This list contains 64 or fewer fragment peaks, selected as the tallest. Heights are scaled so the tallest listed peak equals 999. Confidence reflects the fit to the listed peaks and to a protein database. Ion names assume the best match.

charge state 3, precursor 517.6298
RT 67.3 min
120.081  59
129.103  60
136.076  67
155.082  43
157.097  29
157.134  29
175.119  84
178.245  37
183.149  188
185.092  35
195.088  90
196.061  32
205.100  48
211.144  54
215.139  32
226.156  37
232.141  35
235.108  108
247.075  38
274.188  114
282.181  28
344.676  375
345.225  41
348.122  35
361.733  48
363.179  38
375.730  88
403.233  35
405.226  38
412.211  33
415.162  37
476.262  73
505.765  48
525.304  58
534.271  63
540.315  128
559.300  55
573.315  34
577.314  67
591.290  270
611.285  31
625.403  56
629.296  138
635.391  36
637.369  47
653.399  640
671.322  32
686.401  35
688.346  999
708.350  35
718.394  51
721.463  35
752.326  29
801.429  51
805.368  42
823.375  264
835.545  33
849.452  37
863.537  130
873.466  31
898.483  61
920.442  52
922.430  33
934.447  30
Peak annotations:
175.119 y1
274.188 y2
403.233 y3
534.271 y4
591.290 y5
688.346 y6
344.676 y6++
801.429 y7
898.483 y8
226.156 b2
540.315 b6
653.399 b7
375.730 b8++
863.537 b9
671.322 y6-NH3
635.391 b7-H2O
625.403 a7
835.545 a9
155.082 int(PG)
183.149 int(IP-CO)
211.144 int(IP)
415.162 int(PGME)
525.304 int(PGSIGI)
Best match: KPGSIGIPLPGMEVR (99%)
Modified residues: none
Taxon: Moorella thermoacetica

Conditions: Sample organism: Moorella thermoacetica ATCC 39073. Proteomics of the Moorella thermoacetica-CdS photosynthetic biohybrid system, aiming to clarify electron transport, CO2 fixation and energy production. Sample details: strain: ATCC 39073. The proteins had been digested by trypsin. Instrument: Orbitrap Fusion Lumos; fragmentation: HCD.